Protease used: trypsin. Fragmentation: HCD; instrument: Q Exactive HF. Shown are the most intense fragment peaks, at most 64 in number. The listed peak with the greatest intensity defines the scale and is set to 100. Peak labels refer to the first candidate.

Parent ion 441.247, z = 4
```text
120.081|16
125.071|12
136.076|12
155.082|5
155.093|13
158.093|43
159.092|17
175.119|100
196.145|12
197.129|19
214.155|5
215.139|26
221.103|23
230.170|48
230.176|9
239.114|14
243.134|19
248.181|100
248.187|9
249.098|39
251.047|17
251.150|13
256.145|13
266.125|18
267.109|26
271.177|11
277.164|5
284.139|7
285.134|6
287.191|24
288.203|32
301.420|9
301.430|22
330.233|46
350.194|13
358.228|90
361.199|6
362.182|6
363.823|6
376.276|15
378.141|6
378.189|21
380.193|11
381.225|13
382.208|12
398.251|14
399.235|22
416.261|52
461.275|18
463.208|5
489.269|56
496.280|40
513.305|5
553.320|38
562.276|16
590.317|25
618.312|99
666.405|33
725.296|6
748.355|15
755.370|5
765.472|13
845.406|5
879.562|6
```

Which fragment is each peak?
175.119: y1 +R | 288.203: y2 +L | 416.261: y3 +Q | 553.320: y4 +H | 277.164: y4^2 | 666.405: y5 +L | 765.472: y6 +V | 287.191: b1 +[TMT6plex]-G | 358.228: b2 +A | 489.269: b3 +M | 618.312: b4 +E | 755.370: b5 +H | 378.189: b5^2 | 158.093: y1-NH3 | 271.177: y2-NH3 | 398.251: y3-H2O | 399.235: y3-NH3 | 330.233: a2 | 461.275: a3 | 590.317: a4 | 215.139: int(EL-CO) | 239.114: int(EH-CO) | 243.134: int(EL) | 249.098: int(EH-H2O) | 251.150: int(LH) | 266.125: int(HQ) | 267.109: int(EH) | 362.182: int(HEL-H2O) | 380.193: int(HEL) | 230.170: whole tag

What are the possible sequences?
- [TMT6plex]-GAMEHELVLHQLR (0.99)

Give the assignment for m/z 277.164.
The peak at m/z 277.164 comes from y4^2, that is, the last 4 residues (HQLR), charge 2+.

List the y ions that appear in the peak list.
y1, y2, y3, y4, y5 and y6.

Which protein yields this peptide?
Myosin-2 (Myh2, G3UW82), residues 689 to 701 (shared; other genes: 3).

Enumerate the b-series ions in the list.
b1, b2, b3, b4 and b5.